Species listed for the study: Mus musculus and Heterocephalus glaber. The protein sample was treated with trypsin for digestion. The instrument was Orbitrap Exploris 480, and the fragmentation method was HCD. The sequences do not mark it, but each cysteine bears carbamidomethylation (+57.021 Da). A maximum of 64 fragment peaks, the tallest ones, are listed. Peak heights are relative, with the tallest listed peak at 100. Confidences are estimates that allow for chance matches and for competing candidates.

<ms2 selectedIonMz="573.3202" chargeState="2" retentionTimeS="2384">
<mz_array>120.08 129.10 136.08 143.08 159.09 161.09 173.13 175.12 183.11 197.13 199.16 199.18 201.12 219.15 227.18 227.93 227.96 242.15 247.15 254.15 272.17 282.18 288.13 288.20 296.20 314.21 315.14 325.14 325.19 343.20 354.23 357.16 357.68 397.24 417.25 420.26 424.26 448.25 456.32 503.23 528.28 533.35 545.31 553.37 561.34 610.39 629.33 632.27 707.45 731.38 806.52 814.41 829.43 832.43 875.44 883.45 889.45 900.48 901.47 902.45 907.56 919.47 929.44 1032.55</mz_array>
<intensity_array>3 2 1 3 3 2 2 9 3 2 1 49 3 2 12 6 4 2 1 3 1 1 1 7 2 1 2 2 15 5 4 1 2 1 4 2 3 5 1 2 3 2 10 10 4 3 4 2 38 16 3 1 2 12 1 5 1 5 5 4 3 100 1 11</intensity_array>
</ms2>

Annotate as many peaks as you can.
919.47 (y7), 199.18 (a2), 731.38 (y5), 832.43 (y6), 227.18 (b2), 1032.55 (y8), 545.31 (y4), 175.12 (y1), 288.20 (y2), 417.25 (y3), 183.11 (internal-IS-H2O), 159.09 (W immonium), 201.12 (internal-IS), 528.28 (y4-NH3), 296.20 (b3-H2O), 357.68 (y5-NH3^2+), 315.14 (internal-WQ), 503.23 (internal-STWQ), 173.13 (internal-IS-CO), 314.21 (b3), 288.13 (internal-TW), 397.24 (b4-H2O)

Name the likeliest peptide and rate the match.
IISTWQELR - 99%